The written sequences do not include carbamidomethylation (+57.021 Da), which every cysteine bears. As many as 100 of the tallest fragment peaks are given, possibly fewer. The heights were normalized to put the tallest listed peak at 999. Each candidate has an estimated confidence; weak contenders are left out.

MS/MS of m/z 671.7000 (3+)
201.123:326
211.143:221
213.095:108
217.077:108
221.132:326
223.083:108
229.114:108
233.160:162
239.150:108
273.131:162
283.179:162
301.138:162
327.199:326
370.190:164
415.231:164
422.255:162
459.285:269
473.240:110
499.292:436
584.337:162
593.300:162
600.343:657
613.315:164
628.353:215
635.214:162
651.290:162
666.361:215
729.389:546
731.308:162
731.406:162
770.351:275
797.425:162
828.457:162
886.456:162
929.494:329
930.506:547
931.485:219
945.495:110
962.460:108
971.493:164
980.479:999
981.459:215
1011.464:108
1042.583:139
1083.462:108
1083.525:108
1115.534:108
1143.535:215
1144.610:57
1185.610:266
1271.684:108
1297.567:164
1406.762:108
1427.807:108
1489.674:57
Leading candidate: VTSTLSPEGVLTVETPLNR [strong, 90%]
Elemental formula: C87H149N23O31
Share of listed intensity explained: 27%
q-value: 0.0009
Observed mass: 2012.078 Da
Residues the ladder does not order: V1-T2, S3-V10, P16-R19
Annotated peaks:
* 600.34 = y5
* 729.39 = y6
* 499.29 = y4
* 929.49 = y8
* 201.12 = b2
* 1185.61 = b12
* 971.49 = b10
* 828.46 = y7
* 1042.58 = y9
* 1406.76 = y13-18

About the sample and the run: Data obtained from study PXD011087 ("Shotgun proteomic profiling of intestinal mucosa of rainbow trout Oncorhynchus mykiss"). Organism: Oncorhynchus mykiss. The digest was prepared with trypsin. The spectra were recorded on TripleTOF 5600.